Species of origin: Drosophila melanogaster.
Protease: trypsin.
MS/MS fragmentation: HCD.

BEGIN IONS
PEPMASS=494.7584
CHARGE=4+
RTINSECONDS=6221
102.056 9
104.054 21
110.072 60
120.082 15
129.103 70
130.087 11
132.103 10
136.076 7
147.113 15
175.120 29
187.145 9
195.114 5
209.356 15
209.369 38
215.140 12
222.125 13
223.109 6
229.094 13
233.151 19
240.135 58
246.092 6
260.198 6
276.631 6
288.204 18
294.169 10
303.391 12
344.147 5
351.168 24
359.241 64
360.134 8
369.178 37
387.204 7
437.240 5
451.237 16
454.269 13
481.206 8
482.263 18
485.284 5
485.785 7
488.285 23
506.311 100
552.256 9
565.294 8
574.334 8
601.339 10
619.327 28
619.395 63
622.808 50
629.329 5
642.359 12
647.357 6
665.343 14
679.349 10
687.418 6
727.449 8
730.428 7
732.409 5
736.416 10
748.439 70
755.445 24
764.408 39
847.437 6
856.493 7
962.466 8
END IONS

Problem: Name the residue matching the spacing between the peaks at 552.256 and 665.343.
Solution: Delta = 113.087; match: leucine or isoleucine (L/I) (residue mass 113.084).

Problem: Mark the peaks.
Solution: 147.11 = y1 +K, 260.20 = y2 +I, 488.29 = y4 +NN, 619.33 = y5 +M, 732.41 = y6 +L, 847.44 = y7 +D, 962.47 = y8 +D, 294.17 = b2 +RH, 552.26 = b4 +EE, 276.63 = b4^2, 665.34 = b5 +I, 764.41 = b6 +V, 451.24 = b7^2 +H, 565.29 = b9^2 +ID, 622.81 = b10^2 +D, 679.35 = b11^2 +L, 129.10 = y1-H2O, 130.09 = y1-NH3, 736.42 = a6, 344.15 = internal IDD, 360.13 = internal MNN, 481.21 = internal HIDD, 102.06 = immonium E, 104.05 = immonium M, 110.07 = immonium H

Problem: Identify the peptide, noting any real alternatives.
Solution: RHEEIVHIDDLMNNIK (very strong, 99%)

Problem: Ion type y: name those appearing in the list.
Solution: y1, y2, y4, y5, y6, y7 and y8.